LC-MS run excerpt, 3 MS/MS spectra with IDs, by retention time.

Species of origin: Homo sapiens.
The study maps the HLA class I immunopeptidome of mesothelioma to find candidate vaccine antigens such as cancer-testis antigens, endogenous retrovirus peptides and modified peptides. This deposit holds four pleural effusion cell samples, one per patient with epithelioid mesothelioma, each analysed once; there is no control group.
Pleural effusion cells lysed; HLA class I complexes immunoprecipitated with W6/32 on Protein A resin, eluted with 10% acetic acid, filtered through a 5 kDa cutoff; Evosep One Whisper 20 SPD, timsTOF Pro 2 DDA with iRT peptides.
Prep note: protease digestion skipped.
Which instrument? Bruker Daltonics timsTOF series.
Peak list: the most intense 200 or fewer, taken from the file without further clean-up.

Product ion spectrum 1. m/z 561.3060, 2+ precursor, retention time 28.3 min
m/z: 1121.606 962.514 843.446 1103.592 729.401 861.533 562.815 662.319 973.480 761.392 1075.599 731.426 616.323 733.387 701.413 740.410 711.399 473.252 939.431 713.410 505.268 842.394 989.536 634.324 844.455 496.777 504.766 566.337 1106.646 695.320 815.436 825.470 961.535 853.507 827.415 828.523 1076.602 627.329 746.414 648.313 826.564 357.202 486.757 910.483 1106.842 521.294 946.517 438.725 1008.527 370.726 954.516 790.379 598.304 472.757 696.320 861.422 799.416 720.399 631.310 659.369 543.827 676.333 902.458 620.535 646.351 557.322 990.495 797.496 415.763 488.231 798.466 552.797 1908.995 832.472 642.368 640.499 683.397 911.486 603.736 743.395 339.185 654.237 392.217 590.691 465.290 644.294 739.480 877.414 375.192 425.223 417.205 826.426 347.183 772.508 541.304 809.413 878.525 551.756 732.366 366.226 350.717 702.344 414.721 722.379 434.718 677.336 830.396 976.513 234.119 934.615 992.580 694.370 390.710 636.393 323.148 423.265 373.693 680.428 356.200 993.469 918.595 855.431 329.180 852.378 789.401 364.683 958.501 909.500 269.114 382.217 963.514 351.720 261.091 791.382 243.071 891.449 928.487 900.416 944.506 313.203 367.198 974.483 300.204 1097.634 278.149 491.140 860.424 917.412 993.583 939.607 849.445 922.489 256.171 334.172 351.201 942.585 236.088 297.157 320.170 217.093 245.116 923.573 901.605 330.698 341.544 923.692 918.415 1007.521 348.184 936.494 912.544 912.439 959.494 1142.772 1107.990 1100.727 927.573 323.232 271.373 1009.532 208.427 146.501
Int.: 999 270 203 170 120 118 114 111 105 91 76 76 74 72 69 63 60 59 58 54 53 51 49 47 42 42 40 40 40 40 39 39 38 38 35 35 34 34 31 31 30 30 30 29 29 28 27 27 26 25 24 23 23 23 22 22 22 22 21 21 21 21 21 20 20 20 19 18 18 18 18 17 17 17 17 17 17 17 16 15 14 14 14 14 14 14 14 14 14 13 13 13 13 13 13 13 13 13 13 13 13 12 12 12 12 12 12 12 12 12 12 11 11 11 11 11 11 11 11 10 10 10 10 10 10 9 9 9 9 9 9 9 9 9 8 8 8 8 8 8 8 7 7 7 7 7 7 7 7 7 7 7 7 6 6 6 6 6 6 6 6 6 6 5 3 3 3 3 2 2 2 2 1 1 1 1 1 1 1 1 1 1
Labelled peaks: 861.533 y7; 992.580 y8; 496.777 y8^2+; 261.091 b2; 488.231 b4; 616.323 b5; 729.401 b6; 843.446 b7; 990.495 b8; 243.071 b2-18; 598.304 b5-18; 711.399 b6-18; 356.200 b6-18^2+; 825.470 b7-18; 826.426 b7-17; 973.480 b8-17; 486.757 b8-18^2+; 701.413 a6; 962.514 a8; 552.797 p-17^2+; 1121.606 p; 844.455 b7 iso1; 963.514 a8 iso1; 974.483 b8-17 iso1; 993.583 y8 iso1
Possible peptides:
- EMARKINFL, 0.99
Mods: none; Elemental formula: C50H84N14O13S; Matched intensity: 42%; Bonds covered: 7 of 8

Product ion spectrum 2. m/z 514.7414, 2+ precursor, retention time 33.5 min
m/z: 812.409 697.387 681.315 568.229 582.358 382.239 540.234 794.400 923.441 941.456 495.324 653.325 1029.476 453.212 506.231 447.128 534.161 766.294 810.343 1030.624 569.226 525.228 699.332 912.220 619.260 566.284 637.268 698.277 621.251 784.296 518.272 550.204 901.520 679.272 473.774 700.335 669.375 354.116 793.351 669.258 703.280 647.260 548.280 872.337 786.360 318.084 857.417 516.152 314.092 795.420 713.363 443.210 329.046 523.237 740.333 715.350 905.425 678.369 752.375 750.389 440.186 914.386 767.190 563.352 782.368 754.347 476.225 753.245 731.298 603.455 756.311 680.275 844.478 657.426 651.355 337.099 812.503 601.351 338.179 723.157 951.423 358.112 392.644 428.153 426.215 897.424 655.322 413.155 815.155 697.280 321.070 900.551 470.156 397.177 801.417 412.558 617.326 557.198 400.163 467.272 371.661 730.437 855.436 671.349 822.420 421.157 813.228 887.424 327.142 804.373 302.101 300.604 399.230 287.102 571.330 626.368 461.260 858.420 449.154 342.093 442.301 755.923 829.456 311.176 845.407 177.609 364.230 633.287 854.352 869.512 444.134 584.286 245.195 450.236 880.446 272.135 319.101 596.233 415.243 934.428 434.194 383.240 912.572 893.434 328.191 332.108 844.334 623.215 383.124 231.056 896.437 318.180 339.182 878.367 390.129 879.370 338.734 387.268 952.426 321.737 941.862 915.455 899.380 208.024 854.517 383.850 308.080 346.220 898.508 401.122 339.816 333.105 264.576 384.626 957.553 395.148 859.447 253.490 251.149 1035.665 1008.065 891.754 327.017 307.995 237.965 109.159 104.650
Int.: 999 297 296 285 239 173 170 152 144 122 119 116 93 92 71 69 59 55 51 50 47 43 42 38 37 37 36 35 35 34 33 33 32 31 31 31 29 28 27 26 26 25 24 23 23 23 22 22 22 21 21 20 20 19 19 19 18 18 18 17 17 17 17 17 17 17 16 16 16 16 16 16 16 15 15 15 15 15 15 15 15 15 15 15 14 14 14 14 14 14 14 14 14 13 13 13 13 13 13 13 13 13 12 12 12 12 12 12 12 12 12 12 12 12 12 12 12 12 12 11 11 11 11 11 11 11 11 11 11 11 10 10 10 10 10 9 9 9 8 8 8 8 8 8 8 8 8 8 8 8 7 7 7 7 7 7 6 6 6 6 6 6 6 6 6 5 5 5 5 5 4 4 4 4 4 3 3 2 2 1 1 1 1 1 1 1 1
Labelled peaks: 382.239 y3; 495.324 y4; 582.358 y5; 697.387 y6; 812.409 y7; 941.456 y8; 332.108 b3; 447.128 b4; 534.161 b5; 647.260 b6; 784.296 b7; 392.644 b7^2+; 897.424 b8; 364.230 y3-18; 794.400 y7-18; 923.441 y8-18; 314.092 b3-18; 766.294 b7-18; 440.186 b8-18^2+; 619.260 a6; 756.311 a7; 506.231 p-17^2+; 231.056 internal DD; 251.149 internal LH; 338.179 internal SLH; 453.212 internal DSLH; 339.182 internal SLH iso1; 383.240 y3 iso1
Possible peptides:
- SEDDSLHLL, 0.99
Mods: none; Elemental formula: C43H69N11O18; Matched intensity: 47%; Bonds covered: 8 of 8

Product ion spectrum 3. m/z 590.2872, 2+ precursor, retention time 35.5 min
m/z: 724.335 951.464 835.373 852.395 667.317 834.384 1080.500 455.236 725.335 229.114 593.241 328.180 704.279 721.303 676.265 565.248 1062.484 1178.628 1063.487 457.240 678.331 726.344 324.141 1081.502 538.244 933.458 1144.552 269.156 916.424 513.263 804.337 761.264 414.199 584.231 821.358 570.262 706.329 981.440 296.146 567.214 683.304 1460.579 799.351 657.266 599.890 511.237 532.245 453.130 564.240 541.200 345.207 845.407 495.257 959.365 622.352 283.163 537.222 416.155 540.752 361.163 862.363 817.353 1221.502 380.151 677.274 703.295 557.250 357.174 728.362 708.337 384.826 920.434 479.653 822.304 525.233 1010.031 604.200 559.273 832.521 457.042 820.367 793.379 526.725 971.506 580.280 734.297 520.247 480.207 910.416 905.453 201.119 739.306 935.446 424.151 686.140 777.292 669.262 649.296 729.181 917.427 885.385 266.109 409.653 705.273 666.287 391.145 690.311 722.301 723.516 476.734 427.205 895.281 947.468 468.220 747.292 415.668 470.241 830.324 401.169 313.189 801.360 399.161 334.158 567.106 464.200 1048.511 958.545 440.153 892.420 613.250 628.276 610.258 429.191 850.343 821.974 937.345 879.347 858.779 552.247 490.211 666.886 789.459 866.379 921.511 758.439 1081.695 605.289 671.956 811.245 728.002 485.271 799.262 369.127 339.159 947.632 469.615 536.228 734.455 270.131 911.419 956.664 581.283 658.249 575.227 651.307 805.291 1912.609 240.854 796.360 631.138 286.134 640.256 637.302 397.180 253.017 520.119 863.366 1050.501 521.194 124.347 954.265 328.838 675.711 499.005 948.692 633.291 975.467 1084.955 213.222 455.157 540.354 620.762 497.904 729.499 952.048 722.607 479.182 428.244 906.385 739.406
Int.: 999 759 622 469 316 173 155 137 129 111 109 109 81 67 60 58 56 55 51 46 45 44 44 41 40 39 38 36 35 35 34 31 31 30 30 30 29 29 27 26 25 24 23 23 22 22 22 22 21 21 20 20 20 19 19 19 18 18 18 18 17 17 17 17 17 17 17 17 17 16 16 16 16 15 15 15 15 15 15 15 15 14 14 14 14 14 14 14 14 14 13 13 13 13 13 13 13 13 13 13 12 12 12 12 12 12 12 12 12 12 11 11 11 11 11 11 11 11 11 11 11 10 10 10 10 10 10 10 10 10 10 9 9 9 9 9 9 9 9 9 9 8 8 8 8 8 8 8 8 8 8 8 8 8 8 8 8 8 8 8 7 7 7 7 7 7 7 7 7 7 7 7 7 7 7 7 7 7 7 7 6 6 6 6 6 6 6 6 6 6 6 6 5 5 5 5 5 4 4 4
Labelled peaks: 269.156 y2; 455.236 y3; 570.262 y4; 667.317 y5; 334.158 y5^2+; 724.335 y6; 852.395 y7; 951.464 y8; 1080.500 y9; 540.752 y9^2+; 229.114 b2; 328.180 b3; 513.263 b5; 552.247 y4-18; 649.296 y5-18; 706.329 y6-18; 834.384 y7-18; 835.373 y7-17; 933.458 y8-18; 1062.484 y9-18; 532.245 y9-17^2+; 495.257 b5-18; 201.119 a2; 485.271 a5; 296.146 internal WH-28; 324.141 internal WH; 339.159 internal EVQ-18; 357.174 internal EVQ; 399.161 internal PDW; 414.199 internal EVQG; 536.228 internal PDWH; 725.335 y6 iso1; 726.344 y6 iso2; 1063.487 y9-18 iso1; 1081.502 y9 iso1
Possible peptides:
- VEVQGPDWHL, 0.99
Mods: none; Elemental formula: C54H78N14O16; Matched intensity: 65%; Bonds covered: 8 of 9